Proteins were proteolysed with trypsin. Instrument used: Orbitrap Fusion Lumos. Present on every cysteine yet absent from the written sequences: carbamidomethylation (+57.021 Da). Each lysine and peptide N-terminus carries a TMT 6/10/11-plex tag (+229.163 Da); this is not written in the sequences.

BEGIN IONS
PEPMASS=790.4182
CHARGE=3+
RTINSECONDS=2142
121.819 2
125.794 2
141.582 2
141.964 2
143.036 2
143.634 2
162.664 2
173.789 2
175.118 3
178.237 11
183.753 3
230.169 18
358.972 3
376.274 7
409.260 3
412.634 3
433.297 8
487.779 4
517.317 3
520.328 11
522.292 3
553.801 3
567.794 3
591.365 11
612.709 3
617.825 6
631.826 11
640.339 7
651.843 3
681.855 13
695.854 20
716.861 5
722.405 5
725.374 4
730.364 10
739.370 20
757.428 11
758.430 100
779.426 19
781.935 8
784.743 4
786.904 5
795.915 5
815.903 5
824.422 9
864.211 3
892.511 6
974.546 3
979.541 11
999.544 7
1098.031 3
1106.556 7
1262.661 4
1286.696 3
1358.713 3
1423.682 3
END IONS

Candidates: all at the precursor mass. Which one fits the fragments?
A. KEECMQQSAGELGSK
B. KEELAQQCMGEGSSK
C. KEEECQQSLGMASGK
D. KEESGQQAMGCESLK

KEEECQQSLGMASGK (C). Matched b and y fragment ions: 2 for A, 1 for B, 16 for C and 1 for D.

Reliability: 99%
Labelled peaks: 376.274 y1, 433.297 y2, 520.328 y3, 591.365 y4, 722.405 y5, 779.426 y6, 892.511 y7, 979.541 y8, 974.546 b4, 487.779 b4²⁺, 567.794 b5²⁺, 631.826 b6²⁺, 695.854 b7²⁺, 739.370 b8²⁺, 795.915 b9²⁺, 824.422 b10²⁺, 730.364 b8-H2O²⁺, 786.904 b9-H2O²⁺, 815.903 b10-NH3²⁺, 784.743 parent-NH3³⁺, 230.169 intact tag